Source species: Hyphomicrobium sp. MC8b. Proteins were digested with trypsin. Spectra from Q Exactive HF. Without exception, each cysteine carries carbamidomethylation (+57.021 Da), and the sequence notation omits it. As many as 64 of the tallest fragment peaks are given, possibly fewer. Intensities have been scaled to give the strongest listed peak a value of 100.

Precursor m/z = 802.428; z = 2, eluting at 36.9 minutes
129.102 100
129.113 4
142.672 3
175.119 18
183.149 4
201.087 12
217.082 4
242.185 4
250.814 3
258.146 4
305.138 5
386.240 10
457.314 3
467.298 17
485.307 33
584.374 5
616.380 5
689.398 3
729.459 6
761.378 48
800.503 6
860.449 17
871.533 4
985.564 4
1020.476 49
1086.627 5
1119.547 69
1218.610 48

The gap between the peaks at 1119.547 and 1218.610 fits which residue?
Measured gap 99.063 versus residue mass 99.068: a match to valine (V).

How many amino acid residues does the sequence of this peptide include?
Residues: 15.

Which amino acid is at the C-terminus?
Arginine (R).

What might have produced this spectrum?
SGLKVVCVPTSEATR [0.99]

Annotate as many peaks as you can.
y1 = 175.12, y7 = 761.38, y8 = 860.45, y9 = 1020.48, y10 = 1119.55, y11 = 1218.61, b3 = 258.15, b4 = 386.24, b5 = 485.31, b6 = 584.37, b5-H2O = 467.30, a5 = 457.31, internal EA = 201.09, internal SE = 217.08, internal LK = 242.19, R immonium = 129.11

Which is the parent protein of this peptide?
Ribose-5-phosphate isomerase A (rpiA, A0A1I7NWS2, Hyphomicrobium facile), residues 45 to 59; the same sequence is also encoded elsewhere (other genes: 1).

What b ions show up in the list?
b3, b4, b5 and b6.

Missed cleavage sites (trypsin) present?
Missed cleavages: 1; C-terminal to K4.

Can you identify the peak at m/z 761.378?
Peak at m/z 761.378, assigned y7: the last 7 residues (PTSEATR), charge 1+.